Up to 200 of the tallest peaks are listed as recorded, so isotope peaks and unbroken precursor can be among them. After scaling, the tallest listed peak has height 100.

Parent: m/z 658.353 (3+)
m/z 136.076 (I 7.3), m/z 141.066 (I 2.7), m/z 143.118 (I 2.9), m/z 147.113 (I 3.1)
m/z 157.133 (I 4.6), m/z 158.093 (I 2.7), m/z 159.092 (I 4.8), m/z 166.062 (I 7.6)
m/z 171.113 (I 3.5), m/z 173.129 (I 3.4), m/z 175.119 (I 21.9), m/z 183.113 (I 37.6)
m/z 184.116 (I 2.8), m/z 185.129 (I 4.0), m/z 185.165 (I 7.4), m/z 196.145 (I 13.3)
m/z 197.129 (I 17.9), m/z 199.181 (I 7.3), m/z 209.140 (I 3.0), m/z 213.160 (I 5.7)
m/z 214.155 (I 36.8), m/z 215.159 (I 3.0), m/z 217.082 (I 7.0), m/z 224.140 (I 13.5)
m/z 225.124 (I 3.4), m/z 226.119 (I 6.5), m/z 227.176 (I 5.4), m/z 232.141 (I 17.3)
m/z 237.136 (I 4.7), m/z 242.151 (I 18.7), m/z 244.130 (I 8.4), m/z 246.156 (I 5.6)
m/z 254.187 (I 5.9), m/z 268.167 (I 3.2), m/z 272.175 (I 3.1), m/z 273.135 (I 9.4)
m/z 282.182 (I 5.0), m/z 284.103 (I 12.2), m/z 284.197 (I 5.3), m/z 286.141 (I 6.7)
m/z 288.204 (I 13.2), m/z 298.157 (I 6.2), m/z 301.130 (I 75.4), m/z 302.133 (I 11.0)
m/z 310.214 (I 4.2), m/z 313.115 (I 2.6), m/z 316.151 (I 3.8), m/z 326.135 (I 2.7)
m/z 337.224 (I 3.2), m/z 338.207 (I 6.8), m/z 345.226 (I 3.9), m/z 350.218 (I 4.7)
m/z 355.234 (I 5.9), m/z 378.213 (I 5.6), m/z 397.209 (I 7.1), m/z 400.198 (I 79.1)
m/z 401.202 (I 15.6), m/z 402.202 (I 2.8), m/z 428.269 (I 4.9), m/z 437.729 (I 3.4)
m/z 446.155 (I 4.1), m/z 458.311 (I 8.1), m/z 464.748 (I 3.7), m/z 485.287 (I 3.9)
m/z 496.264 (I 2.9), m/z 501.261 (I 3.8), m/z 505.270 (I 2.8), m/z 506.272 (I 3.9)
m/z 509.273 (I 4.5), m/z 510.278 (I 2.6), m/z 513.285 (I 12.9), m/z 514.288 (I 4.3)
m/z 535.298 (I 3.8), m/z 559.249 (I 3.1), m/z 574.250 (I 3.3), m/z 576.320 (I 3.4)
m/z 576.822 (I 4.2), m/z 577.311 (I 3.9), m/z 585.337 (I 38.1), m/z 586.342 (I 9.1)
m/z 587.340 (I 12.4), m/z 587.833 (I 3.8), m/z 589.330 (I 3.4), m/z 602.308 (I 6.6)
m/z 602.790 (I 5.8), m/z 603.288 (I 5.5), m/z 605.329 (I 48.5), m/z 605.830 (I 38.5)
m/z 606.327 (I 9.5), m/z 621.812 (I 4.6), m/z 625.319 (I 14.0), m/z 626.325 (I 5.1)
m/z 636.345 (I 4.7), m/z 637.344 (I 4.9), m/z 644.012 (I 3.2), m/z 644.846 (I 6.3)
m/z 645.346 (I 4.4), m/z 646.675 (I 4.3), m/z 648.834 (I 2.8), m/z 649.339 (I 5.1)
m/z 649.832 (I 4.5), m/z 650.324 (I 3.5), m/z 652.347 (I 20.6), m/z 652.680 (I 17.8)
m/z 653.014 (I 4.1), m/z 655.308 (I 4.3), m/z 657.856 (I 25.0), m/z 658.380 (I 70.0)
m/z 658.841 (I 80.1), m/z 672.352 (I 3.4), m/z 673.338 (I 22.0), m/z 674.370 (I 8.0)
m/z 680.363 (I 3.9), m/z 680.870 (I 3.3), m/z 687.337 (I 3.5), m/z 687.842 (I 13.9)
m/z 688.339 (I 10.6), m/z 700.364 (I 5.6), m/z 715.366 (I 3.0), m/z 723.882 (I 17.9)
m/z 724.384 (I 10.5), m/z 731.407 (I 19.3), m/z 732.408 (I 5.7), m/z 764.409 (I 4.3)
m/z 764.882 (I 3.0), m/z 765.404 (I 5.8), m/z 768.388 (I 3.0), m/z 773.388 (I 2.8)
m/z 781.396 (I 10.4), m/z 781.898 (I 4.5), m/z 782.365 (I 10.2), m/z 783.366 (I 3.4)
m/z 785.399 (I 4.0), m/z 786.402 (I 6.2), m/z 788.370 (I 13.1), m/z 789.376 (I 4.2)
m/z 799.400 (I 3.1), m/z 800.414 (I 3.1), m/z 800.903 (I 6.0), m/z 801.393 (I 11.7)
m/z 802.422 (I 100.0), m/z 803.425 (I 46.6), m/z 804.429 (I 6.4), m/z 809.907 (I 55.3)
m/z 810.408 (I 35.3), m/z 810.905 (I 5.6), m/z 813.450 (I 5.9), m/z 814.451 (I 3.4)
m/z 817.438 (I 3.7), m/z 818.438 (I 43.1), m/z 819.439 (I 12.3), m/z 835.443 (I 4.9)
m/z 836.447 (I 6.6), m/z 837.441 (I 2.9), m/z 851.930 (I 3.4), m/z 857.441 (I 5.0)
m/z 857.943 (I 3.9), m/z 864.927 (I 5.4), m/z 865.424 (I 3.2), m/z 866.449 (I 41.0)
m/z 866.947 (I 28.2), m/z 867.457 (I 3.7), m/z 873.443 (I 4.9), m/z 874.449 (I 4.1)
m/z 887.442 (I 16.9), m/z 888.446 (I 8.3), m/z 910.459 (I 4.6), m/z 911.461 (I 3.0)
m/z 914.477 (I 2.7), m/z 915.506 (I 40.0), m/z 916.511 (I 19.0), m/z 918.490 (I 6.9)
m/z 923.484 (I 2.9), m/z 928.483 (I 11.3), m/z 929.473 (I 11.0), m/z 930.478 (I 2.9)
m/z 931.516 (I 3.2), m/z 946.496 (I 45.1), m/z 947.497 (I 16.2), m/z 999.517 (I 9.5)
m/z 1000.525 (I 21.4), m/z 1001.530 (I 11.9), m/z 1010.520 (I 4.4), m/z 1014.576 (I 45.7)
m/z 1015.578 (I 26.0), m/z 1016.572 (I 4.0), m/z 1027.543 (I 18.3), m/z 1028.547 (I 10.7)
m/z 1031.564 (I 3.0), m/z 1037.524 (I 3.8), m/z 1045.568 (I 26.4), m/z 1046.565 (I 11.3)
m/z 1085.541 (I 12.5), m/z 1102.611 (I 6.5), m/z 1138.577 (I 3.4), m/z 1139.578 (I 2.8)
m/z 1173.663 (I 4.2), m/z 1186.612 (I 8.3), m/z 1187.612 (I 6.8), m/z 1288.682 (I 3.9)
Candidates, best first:
  QLIGDSADKVQSGSELVAR: 99%
Modified residues: none
Formula: C82H141N25O31
Calculated mass: 1972.0225 Da
Matched intensity: 33%
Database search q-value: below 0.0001
Precursor neutral mass: 1972.037 Da
Peak identities: 175.119: y1, 246.156: y2, 345.226: y3, 458.311: y4, 731.407: y7, 818.438: y8, 946.496: y9, 1045.568: y10, 1173.663: y11, 587.340: y11 2+, 1288.682: y12, 644.846: y12 2+, 680.363: y13 2+, 723.882: y14 2+, 781.396: y15 2+, 809.907: y16 2+, 866.449: y17 2+, 242.151: b2, 355.234: b3, 928.483: b9, 1027.543: b10, 158.093: y1-NH3, 929.473: y9-NH3, 715.366: y14-NH3 2+, 800.903: y16-H2O 2+, 801.393: y16-NH3 2+, 857.441: y17-H2O 2+, 914.477: y18-NH3 2+, 224.140: b2-H2O, 225.124: b2-NH3, 337.224: b3-H2O, 338.207: b3-NH3, 509.273: b5-H2O, 782.365: b8-H2O, 910.459: b9-H2O, 1010.520: b10-NH3, 505.270: b10-H2O 2+, 1138.577: b11-NH3, 214.155: a2, 652.347: p-H2O 3+, 286.141: IGD internal, 402.202: SADK internal, 215.159: a2 iso1, 510.278: b5-H2O iso1, 645.346: y12 2+ iso1, 652.680: p-H2O 3+ iso1, 653.014: p-H2O 3+ iso2, 680.870: y13 2+ iso1, 724.384: y14 2+ iso1, 732.408: y7 iso1, 781.898: y15 2+ iso1, 783.366: b8-H2O iso1, 810.408: y16 2+ iso1, 810.905: y16 2+ iso2, 819.439: y8 iso1, 857.943: y17-H2O 2+ iso1, 866.947: y17 2+ iso1, 867.457: y17 2+ iso2, 911.461: b9-H2O iso1, 930.478: y9-NH3 iso1, 947.497: y9 iso1, 1028.547: b10 iso1, 1046.565: y10 iso1, 1139.578: b11-NH3 iso1
Apparently also in the isolation window: VIAITSSNTPLAK [z=2] - 147.113: y1, 213.160: b2, 284.197: b3, 817.438: y8, 918.490: y9, 1102.611: y11

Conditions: Species of origin: Burkholderia sp. H5.7(2011). Conditions of this sample: strain: SRS-46; genome: SAMN08567954; material: cells; treatment: untreated (no uranium); dose: 0 µM uranium; time: 1 day; medium: 4 M medium with 0.04% yeast extract. Proteins were digested with trypsin. Spectra were acquired on Q Exactive.